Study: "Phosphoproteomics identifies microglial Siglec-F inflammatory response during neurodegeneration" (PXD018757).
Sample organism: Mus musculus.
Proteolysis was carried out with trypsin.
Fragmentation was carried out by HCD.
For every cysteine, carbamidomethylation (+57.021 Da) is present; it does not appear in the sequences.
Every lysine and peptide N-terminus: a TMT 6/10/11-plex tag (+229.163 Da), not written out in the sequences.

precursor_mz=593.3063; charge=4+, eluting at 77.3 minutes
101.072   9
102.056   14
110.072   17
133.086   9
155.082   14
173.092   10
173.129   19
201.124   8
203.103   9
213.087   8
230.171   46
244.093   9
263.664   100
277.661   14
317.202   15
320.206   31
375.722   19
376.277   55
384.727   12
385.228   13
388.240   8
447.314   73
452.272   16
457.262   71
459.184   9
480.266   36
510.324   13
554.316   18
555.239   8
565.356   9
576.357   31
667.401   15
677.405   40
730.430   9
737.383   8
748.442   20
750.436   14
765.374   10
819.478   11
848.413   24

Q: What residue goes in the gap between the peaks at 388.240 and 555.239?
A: Subtraction gives 166.999, which matches the residue mass of serine (S) with phosphorylation (166.998).

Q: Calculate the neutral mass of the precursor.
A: That works out to 2369.196 Da: (m/z − 1.00728) × 4.

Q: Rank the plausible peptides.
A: {"TGS[+79.9663]PLTVATGNDQAATEAK": "firm, 98%"}

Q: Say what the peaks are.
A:
101.072: Q immonium
102.056: E immonium
155.082: int. AT-H2O
173.092: int. AT
173.129: int. TV-CO
201.124: int. TV
230.171: intact tag
244.093: int. DQ
376.277: y1
388.240: b2
447.314: y2
457.262: b3-H3PO4
554.316: b4-H3PO4
555.239: b3
576.357: y3
667.401: b5-H3PO4
677.405: y4
730.430: y5-H2O
737.383: a5
748.442: y5
765.374: b5
819.478: y6
848.413: b6-H2O

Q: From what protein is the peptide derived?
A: SH3-containing GRB2-like protein 3-interacting protein 1 (Sgip1, Q8VD37), residues 263 to 281.

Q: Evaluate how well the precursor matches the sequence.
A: Theory gives m/z 593.3043; the error is then +3.4 ppm.